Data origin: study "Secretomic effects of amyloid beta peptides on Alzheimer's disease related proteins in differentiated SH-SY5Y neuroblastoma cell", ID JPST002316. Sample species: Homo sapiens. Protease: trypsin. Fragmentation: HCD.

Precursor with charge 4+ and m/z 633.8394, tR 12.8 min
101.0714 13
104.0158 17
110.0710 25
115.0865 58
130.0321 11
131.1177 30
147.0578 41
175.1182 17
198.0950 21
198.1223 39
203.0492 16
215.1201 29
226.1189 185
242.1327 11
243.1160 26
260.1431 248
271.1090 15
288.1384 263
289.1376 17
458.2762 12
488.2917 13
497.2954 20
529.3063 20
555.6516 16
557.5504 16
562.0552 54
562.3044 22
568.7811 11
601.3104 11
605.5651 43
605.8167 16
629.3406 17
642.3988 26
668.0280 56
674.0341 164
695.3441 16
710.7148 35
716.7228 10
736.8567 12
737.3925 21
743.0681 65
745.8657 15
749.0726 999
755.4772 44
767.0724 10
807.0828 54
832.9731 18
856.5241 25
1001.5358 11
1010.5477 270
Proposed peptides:
1. IC[+71.0371]PQPEEHRIQHHTLLASPVR	0.90
Elemental formula: C110H178N36O31S | Precursor error: +4.2 ppm | Bonds covered: 12 of 20 | Protein: Alpha-2-macroglobulin (A2M, Q7SIH1) | Residues: 690-710 | Protein's organism: Bos taurus
Peak labels: 175.1182 -> y1, 458.2762 -> y4, 529.3063 -> y5, 642.3988 -> y6, 755.4772 -> y7, 856.5241 -> y8, 497.2954 -> y9++, 832.9731 -> y14++, 555.6516 -> y14+++, 1010.5477 -> y17++, 674.0341 -> y17+++, 716.7228 -> y18+++, 749.0726 -> y19+++, 562.0552 -> y19++++, 807.0828 -> y20+++, 605.5651 -> y20++++, 288.1384 -> b2, 488.2917 -> y9-H2O++, 1001.5358 -> y17-H2O++, 260.1431 -> a2, 629.3406 -> precursor-H2O++++, 198.1223 -> PQ-CO internal, 226.1189 -> PQ internal, 101.0714 -> Imm-Q, 110.0710 -> Imm-H, 562.3044 -> y19++++ 13C, 605.8167 -> y20++++ 13C